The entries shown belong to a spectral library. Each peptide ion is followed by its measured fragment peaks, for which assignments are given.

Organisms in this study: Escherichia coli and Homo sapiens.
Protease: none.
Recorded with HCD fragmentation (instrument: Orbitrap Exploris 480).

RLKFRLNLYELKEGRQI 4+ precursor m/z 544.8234
moz 110.071 | height 78
moz 120.081 | height 127 | label imm. F
moz 129.102 | height 757
moz 132.102 | height 43 | label y1
moz 136.076 | height 197 | label imm. Y
moz 173.129 | height 26
moz 187.144 | height 92
moz 197.128 | height 34
moz 201.123 | height 37
moz 203.102 | height 26
moz 219.133 | height 56
moz 231.096 | height 24
moz 242.187 | height 44 | label internal LK
moz 243.133 | height 35 | label y2-NH3
moz 338.564 | height 29
moz 357.200 | height 37 | label y6-NH3++
moz 360.199 | height 26
moz 365.714 | height 123 | label y6++
moz 392.916 | height 53
moz 422.257 | height 131 | label y7++
moz 464.799 | height 28 | label b7++
moz 473.283 | height 237 | label y4
moz 488.272 | height 31
moz 489.241 | height 64
moz 507.343 | height 61
moz 512.049 | height 34
moz 512.299 | height 47
moz 512.549 | height 54
moz 516.552 | height 152
moz 516.803 | height 239
moz 521.339 | height 107 | label b8++
moz 533.823 | height 26
moz 536.307 | height 34
moz 540.322 | height 57 | label precursor-H2O++++
moz 540.569 | height 120 | label precursor-NH3++++
moz 540.819 | height 121 | label precursor-NH3++++ M+1
moz 563.002 | height 45
moz 568.670 | height 60 | label b13+++
moz 584.316 | height 50 | label y5-H2O
moz 588.873 | height 42
moz 602.326 | height 704 | label y5
moz 602.870 | height 145 | label b9++
moz 617.336 | height 38
moz 636.365 | height 24 | label y15+++
moz 645.394 | height 26
moz 653.395 | height 181
moz 654.699 | height 53
moz 658.879 | height 76 | label b10-NH3++
moz 667.391 | height 999 | label b10++
moz 688.405 | height 31
moz 700.930 | height 29
moz 701.430 | height 37
moz 709.935 | height 184
moz 713.395 | height 24 | label y6-NH3
moz 715.424 | height 57 | label b11-NH3++
moz 723.933 | height 361 | label b11++
moz 730.423 | height 240 | label y6
moz 732.444 | height 75
moz 770.460 | height 32
moz 787.978 | height 57 | label b12++
moz 843.507 | height 61 | label y7
moz 860.464 | height 74
moz 869.521 | height 33
moz 972.549 | height 27 | label y8
Chance of being right: 0.99

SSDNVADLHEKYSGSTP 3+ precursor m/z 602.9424
moz 110.071 | height 82 | label imm. H
moz 116.071 | height 999 | label y1
moz 129.066 | height 156
moz 129.102 | height 61
moz 136.076 | height 110 | label imm. Y
moz 147.076 | height 420 | label a2
moz 156.077 | height 68
moz 157.061 | height 122 | label b2-H2O
moz 175.071 | height 319 | label b2
moz 186.124 | height 100 | label internal NV-CO
moz 203.067 | height 38 | label internal SD
moz 214.118 | height 62 | label internal NV
moz 217.118 | height 156 | label y2
moz 230.077 | height 227 | label internal DN
moz 268.129 | height 65
moz 272.087 | height 132 | label b3-H2O
moz 290.099 | height 62 | label b3
moz 317.109 | height 57 | label internal SDN
moz 329.147 | height 92 | label internal DNV
moz 359.119 | height 69
moz 386.132 | height 46 | label b4-H2O
moz 387.114 | height 65 | label b4-NH3
moz 388.183 | height 31
moz 404.141 | height 116 | label b4
moz 416.178 | height 35 | label internal SDNV
moz 437.214 | height 45 | label internal ADLH
moz 458.187 | height 90
moz 475.214 | height 63 | label a5
moz 486.179 | height 68 | label b5-NH3
moz 503.212 | height 116 | label b5
moz 566.252 | height 57
moz 577.269 | height 51
moz 586.274 | height 43
moz 634.796 | height 73
moz 652.805 | height 68 | label y12++
moz 684.328 | height 48
moz 695.372 | height 36
moz 702.337 | height 42 | label y13++
moz 737.342 | height 36
moz 741.344 | height 46
moz 741.848 | height 49
moz 745.340 | height 32
moz 750.347 | height 55 | label y14-H2O++
moz 759.361 | height 44 | label y14++
moz 798.866 | height 36
moz 816.882 | height 38 | label y15++
moz 868.398 | height 43 | label y8
moz 872.404 | height 41
moz 890.410 | height 47
moz 944.446 | height 44
moz 1001.474 | height 50
moz 1003.491 | height 55
moz 1005.466 | height 64 | label y9
moz 1017.466 | height 39
moz 1071.495 | height 45
moz 1088.496 | height 81
moz 1100.510 | height 33
moz 1101.512 | height 35 | label y10-NH3
moz 1118.511 | height 64
moz 1119.537 | height 34
moz 1153.532 | height 52
moz 1171.552 | height 99
moz 1189.544 | height 178
moz 1304.616 | height 36 | label y12
Chance of being right: 0.99

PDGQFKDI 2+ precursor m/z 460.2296
moz 110.072 | height 140
moz 112.087 | height 42
moz 115.087 | height 41
moz 120.081 | height 228 | label imm. F
moz 129.102 | height 999
moz 132.102 | height 117 | label y1
moz 136.076 | height 161
moz 141.103 | height 52
moz 143.082 | height 42
moz 143.118 | height 43
moz 159.092 | height 43
moz 167.082 | height 49
moz 175.119 | height 103
moz 185.092 | height 302 | label a2
moz 186.087 | height 86
moz 186.123 | height 55
moz 199.108 | height 48
moz 201.123 | height 178
moz 207.113 | height 116
moz 213.087 | height 223 | label b2
moz 226.119 | height 56
moz 247.129 | height 184 | label y2
moz 270.108 | height 82 | label b3
moz 276.171 | height 250
moz 287.136 | height 70
moz 301.114 | height 191 | label internal DGQ
moz 333.155 | height 67 | label internal GQF
moz 363.722 | height 246
moz 370.173 | height 63 | label a4
moz 375.224 | height 180 | label y3
moz 380.157 | height 42 | label b4-H2O
moz 385.677 | height 62 | label b7-H2O++
moz 391.199 | height 53 | label internal FKD
moz 394.683 | height 209 | label b7++
moz 398.168 | height 192 | label b4
moz 403.687 | height 142
moz 421.247 | height 44
moz 448.181 | height 69 | label internal DGQF
moz 449.747 | height 158
moz 485.266 | height 170
moz 510.323 | height 71
moz 517.242 | height 115 | label a5
moz 518.771 | height 51
moz 522.292 | height 127 | label y4
moz 528.212 | height 66 | label b5-NH3
moz 528.365 | height 71
moz 528.783 | height 224
moz 545.237 | height 106 | label b5
moz 568.357 | height 53
moz 576.277 | height 137
moz 577.297 | height 91
moz 581.354 | height 54
moz 639.367 | height 54
moz 673.308 | height 80
moz 674.300 | height 47
moz 683.384 | height 384
moz 691.306 | height 240
moz 707.373 | height 178 | label y6
moz 770.353 | height 47 | label b7-H2O
moz 788.358 | height 77 | label b7
moz 804.394 | height 49 | label y7-H2O
moz 805.377 | height 55 | label y7-NH3
moz 806.370 | height 129
moz 822.399 | height 344 | label y7
Chance of being right: 0.99

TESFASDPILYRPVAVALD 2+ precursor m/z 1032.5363
moz 110.071 | height 191
moz 120.081 | height 297 | label imm. F
moz 129.103 | height 517
moz 134.993 | height 221
moz 136.076 | height 174 | label imm. Y
moz 157.134 | height 97
moz 169.134 | height 495
moz 183.150 | height 102
moz 185.129 | height 122
moz 185.164 | height 88
moz 197.129 | height 602
moz 203.103 | height 147 | label a2
moz 207.113 | height 112
moz 226.155 | height 93
moz 227.103 | height 111
moz 231.098 | height 326 | label b2
moz 235.108 | height 176
moz 247.129 | height 109 | label y2
moz 296.197 | height 349
moz 300.119 | height 200 | label b3-H2O
moz 306.145 | height 126 | label internal SFA
moz 318.129 | height 235 | label b3
moz 358.200 | height 97
moz 447.188 | height 148 | label b4-H2O
moz 518.224 | height 135 | label b5-H2O
moz 536.235 | height 86 | label b5
moz 720.277 | height 80
moz 738.283 | height 73
moz 840.498 | height 166 | label y8
moz 902.471 | height 109
moz 962.544 | height 80
moz 962.869 | height 84
moz 983.502 | height 186
moz 1003.555 | height 261 | label y9
moz 1009.620 | height 92
moz 1026.888 | height 112
moz 1027.227 | height 159
moz 1027.555 | height 126
moz 1052.495 | height 94
moz 1080.668 | height 99
moz 1087.563 | height 94
moz 1096.084 | height 900
moz 1116.644 | height 241 | label y10
moz 1202.957 | height 83
moz 1216.651 | height 130
moz 1240.965 | height 90
moz 1241.302 | height 111
moz 1241.638 | height 155
moz 1278.640 | height 99
moz 1279.007 | height 93
moz 1279.344 | height 102
moz 1279.665 | height 93
moz 1302.680 | height 112
moz 1303.657 | height 131
moz 1326.781 | height 999 | label y12
moz 1338.194 | height 82
moz 1380.707 | height 93
moz 1440.239 | height 149
moz 1441.772 | height 250
moz 1442.799 | height 151
moz 1475.752 | height 136
moz 1528.839 | height 293 | label y14
moz 1539.803 | height 81
moz 1599.878 | height 175 | label y15
Chance of being right: 0.99

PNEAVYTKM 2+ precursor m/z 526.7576
moz 110.071 | height 238
moz 115.087 | height 53
moz 120.081 | height 200
moz 129.102 | height 999
moz 130.050 | height 33
moz 134.993 | height 64
moz 136.076 | height 174 | label imm. Y
moz 147.113 | height 31
moz 148.060 | height 58
moz 150.058 | height 37 | label y1
moz 156.077 | height 31
moz 166.086 | height 106
moz 167.080 | height 73
moz 169.097 | height 32
moz 173.128 | height 38
moz 175.120 | height 43
moz 183.150 | height 41
moz 184.108 | height 87 | label a2
moz 186.123 | height 67
moz 187.144 | height 76
moz 205.035 | height 39
moz 212.103 | height 293 | label b2
moz 212.139 | height 40
moz 215.139 | height 30
moz 230.150 | height 176
moz 231.098 | height 32
moz 244.093 | height 59
moz 251.125 | height 36
moz 265.119 | height 34
moz 278.153 | height 190 | label y2
moz 300.158 | height 35 | label internal EAV
moz 315.130 | height 86 | label internal NEA
moz 324.117 | height 50 | label b3-NH3
moz 341.145 | height 172 | label b3
moz 357.178 | height 32
moz 359.172 | height 44
moz 367.161 | height 64
moz 379.202 | height 110 | label y3
moz 393.214 | height 47 | label internal YTK
moz 395.155 | height 113 | label b4-NH3
moz 412.182 | height 222 | label b4
moz 414.197 | height 58 | label internal NEAV
moz 483.257 | height 50 | label a5
moz 494.223 | height 38 | label b5-NH3
moz 498.319 | height 57
moz 511.252 | height 102 | label b5
moz 542.266 | height 157 | label y4
moz 555.290 | height 32
moz 581.009 | height 33
moz 597.311 | height 35
moz 641.334 | height 102 | label y5
moz 646.330 | height 81
moz 646.845 | height 38
moz 674.308 | height 56 | label b6
moz 710.404 | height 34
moz 712.372 | height 81 | label y6
moz 743.391 | height 36
moz 820.442 | height 38
moz 824.416 | height 37
moz 838.468 | height 42
moz 841.409 | height 98 | label y7
moz 842.433 | height 55
moz 938.439 | height 32
moz 955.456 | height 212 | label y8
Chance of being right: 0.99